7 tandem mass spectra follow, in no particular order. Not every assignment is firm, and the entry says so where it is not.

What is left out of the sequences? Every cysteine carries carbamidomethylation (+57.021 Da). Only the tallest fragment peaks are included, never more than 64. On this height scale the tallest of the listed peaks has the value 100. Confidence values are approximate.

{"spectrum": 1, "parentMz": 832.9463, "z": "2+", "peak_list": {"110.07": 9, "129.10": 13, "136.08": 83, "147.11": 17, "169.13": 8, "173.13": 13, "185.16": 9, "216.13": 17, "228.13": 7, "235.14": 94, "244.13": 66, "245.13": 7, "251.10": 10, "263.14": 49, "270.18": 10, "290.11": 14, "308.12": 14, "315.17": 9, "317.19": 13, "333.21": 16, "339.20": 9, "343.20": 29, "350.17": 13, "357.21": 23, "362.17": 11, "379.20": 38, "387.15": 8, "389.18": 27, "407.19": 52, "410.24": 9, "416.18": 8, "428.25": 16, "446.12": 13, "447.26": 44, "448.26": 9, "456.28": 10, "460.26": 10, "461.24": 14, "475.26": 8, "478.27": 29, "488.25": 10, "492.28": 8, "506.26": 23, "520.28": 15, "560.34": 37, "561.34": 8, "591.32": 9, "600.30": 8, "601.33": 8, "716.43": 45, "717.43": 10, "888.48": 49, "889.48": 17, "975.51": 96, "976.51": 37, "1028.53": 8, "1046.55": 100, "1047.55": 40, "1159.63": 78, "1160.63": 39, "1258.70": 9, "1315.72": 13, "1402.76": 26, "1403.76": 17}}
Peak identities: nothing assigned
Sequence: no confident match

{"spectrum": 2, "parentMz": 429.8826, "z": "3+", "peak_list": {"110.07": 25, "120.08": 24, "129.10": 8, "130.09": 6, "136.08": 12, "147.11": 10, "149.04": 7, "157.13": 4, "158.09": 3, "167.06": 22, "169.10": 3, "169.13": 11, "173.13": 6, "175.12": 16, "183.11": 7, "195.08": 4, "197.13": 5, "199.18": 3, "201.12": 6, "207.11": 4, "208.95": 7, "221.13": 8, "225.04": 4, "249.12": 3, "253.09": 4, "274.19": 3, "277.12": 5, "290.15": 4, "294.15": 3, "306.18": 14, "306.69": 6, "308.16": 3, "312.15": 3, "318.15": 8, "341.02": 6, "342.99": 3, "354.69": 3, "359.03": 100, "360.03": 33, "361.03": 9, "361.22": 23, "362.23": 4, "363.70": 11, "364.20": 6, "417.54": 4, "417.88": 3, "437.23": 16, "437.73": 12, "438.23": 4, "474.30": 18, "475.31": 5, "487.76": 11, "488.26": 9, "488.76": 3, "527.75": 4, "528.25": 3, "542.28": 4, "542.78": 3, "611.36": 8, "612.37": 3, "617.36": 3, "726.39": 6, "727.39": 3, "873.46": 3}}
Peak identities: nothing assigned
Sequence: unidentified

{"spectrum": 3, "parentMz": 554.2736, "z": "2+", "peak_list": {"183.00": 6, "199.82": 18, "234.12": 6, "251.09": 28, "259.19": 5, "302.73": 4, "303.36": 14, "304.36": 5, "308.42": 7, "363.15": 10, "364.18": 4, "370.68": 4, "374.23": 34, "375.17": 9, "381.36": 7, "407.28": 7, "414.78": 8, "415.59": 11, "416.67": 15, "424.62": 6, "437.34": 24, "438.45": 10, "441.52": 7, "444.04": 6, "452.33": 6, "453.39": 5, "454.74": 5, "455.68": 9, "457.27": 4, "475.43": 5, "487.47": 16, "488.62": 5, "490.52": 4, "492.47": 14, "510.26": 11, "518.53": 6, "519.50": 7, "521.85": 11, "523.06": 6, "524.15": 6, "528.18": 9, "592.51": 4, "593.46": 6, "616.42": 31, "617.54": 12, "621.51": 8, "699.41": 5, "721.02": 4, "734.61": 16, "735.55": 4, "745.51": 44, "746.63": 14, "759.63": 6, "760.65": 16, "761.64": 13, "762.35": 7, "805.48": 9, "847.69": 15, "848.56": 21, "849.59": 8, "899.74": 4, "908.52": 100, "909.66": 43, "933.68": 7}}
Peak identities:
m/z 616.42: y4
m/z 745.51: y5
m/z 908.52: y6
m/z 363.15: b3
m/z 492.47: b4
m/z 848.56: b6
m/z 475.43: b4-NH3
m/z 617.54: y4 isotope
m/z 746.63: y5 isotope
m/z 849.59: b6 isotope
m/z 909.66: y6 isotope
Sequence: AKYEY[+79.9663]LLK (secure, 98%)

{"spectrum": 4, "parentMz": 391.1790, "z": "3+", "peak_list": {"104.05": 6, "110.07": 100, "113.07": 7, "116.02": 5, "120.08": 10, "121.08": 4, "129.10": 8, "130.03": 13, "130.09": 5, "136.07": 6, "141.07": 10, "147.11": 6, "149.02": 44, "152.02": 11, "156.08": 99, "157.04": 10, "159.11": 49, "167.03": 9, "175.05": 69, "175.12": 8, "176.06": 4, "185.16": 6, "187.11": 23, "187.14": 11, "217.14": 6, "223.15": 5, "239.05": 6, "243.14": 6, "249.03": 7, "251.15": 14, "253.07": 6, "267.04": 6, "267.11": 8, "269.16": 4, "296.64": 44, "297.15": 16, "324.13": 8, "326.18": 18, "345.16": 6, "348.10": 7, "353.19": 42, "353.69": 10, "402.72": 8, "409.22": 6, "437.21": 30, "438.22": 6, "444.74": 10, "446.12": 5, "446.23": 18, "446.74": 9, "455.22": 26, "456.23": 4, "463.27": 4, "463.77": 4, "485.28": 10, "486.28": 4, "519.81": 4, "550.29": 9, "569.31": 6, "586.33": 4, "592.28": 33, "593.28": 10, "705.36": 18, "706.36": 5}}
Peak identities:
m/z 592.28: y4
m/z 296.64: y4^2
m/z 705.36: y5
m/z 353.19: y5^2
m/z 402.72: y6^2
m/z 446.23: y7^2
m/z 113.07: y2-H3PO4^2
m/z 444.74: b8-H3PO4^2
m/z 253.07: a2
m/z 110.07: imm. H
m/z 593.28: y4 isotope
Sequence: T[+79.9663]VSVLLRHS[+79.9663] (uncertain, 60%) or TVS[+79.9663]VLLRHS[+79.9663] (uncertain, 40%)
Too few site-determining ions to place the modification firmly.

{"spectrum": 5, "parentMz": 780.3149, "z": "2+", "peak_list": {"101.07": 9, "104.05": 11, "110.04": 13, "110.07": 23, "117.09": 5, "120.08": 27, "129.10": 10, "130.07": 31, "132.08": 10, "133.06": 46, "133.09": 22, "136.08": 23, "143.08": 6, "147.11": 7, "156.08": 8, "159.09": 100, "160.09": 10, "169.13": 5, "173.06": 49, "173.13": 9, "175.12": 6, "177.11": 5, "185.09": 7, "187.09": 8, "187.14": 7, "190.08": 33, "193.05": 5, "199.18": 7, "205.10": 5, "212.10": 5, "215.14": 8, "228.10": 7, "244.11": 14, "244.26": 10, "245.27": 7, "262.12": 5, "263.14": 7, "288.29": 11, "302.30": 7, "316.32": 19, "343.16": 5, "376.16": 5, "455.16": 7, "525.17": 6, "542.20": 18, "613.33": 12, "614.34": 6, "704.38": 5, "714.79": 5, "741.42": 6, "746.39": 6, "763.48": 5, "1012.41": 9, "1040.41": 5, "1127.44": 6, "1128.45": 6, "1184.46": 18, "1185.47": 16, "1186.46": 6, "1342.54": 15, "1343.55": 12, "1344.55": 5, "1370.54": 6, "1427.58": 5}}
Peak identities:
m/z 147.11: y1
m/z 262.12: y2
m/z 542.20: y4
m/z 613.33: y5
m/z 129.10: y1-H2O
m/z 130.07: y1-NH3
m/z 244.11: y2-H2O
m/z 525.17: y4-NH3
m/z 316.32: b3-H2O
m/z 104.05: imm. M
m/z 614.34: y5 isotope
Sequence: YLGSS[+79.9663]VMEAVT[+79.9663]DK (uncertain, 50%) or YLGS[+79.9663]SVMEAVT[+79.9663]DK (uncertain, 50%)
Too few site-determining ions to place the modification firmly.

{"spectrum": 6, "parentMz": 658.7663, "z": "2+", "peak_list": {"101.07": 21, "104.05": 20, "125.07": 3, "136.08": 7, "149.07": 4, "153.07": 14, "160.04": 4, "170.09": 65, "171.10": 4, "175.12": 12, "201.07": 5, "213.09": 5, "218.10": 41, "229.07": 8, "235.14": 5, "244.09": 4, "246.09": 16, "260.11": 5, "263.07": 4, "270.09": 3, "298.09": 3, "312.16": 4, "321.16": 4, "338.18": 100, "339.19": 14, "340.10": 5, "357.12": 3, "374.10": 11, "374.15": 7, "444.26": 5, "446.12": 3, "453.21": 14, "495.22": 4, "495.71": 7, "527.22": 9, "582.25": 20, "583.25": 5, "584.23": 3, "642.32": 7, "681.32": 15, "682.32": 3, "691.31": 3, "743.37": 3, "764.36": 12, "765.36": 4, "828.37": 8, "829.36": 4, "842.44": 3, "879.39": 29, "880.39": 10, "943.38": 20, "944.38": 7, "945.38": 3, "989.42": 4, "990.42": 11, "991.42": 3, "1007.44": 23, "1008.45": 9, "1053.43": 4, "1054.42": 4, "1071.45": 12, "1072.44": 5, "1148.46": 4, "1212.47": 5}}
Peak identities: nothing assigned
Sequence: unidentified

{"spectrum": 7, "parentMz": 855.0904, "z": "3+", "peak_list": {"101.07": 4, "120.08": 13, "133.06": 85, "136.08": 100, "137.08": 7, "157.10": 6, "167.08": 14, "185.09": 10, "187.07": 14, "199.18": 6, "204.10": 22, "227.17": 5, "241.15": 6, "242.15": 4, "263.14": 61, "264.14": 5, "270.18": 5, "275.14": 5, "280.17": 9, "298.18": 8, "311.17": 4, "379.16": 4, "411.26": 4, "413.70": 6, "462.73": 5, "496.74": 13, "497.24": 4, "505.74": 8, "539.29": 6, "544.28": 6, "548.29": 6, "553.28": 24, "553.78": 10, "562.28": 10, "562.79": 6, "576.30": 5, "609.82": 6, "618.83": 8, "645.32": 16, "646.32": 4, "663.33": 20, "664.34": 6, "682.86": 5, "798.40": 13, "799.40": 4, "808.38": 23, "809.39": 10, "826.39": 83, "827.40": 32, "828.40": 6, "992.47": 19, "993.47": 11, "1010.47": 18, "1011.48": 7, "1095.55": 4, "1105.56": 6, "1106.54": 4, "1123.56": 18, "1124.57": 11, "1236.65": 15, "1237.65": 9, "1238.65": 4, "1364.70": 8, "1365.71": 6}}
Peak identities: nothing assigned
Sequence: not identified

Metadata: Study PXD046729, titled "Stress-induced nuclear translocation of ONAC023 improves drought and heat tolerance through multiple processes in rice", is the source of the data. The origin of the sample is Oryza sativa. The study asks how the rice NAC transcription factor ONAC023 is moved into the nucleus under drought and heat stress. Anti-FLAG immunoprecipitation followed by mass spectrometry was done on seedlings of a line overexpressing FLAG-tagged ONAC023 and on wild-type seedlings, after drought or heat stress, in two repeats, to find interacting proteins. Seedlings crosslinked with EGS and formaldehyde, proteins extracted and immunoprecipitated with anti-FLAG magnetic beads, eluted, briefly run on SDS-PAGE, in-gel trypsin digestion; LC-MS/MS on Orbitrap Velos Pro. The instrument was LTQ Orbitrap Velos. Expect fragment mass errors of up to 0.5 m/z.